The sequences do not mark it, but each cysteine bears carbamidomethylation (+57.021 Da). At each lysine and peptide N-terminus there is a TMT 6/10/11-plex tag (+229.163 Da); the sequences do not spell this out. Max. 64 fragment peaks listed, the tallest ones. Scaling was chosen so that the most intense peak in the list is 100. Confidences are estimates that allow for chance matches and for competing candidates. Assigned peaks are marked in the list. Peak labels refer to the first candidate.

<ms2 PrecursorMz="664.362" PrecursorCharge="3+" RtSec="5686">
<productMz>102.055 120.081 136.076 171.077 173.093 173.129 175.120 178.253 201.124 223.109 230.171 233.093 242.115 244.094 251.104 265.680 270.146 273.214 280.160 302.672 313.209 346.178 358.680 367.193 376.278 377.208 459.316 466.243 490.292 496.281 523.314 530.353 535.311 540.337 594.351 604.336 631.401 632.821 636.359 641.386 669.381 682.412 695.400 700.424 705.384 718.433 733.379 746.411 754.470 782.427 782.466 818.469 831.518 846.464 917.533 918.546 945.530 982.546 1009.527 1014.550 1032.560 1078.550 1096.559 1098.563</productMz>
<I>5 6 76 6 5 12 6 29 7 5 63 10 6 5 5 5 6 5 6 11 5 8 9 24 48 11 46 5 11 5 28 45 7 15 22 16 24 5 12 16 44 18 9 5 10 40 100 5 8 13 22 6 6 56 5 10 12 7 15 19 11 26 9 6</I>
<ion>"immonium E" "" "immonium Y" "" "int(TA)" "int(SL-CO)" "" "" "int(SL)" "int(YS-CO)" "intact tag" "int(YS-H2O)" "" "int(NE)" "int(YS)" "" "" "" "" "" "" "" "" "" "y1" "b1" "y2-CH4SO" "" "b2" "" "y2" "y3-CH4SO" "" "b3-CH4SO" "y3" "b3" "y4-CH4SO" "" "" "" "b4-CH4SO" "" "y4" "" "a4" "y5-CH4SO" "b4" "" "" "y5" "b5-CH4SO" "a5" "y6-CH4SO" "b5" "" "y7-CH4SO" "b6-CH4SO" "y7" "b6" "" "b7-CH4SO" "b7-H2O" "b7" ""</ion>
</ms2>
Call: M(+15.99)LNELYSLSTAM(+15.99)K
Confidence: 0.99
Modifications: oxidation on M1 and oxidation on M12 | Intensity explained: 78% | Cleavages seen: 12 of 12 | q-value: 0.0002 | Observed mass: 1990.064 Da | Order not fixed by the main ion series: none

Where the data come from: The sample analysed here came from Desulfitobacterium hafniense DCB-2. Desulfitobacterium hafniense strain DCB-2 was grown in six conditions (pyruvate fermentation and five respiratory combinations of electron donors: pyruvate, lactate, H2; and acceptors: fumarate, the organohalide 3-chloro-4-hydroxyphenylacetate) to identify proteins linked to each energy metabolism. Triplicate cultures (18 samples) were split over two TMT10plex sets with a pooled bridge channel, each set fractionated into 12 OFF-Gel fractions. Experimental condition: strain: DCB-2; material: cells; extract: OFF-Gel peptide fraction; fraction: 07. Proteolysis: trypsin. The fragmentation method was HCD, and the measurements were made on Orbitrap Fusion Lumos.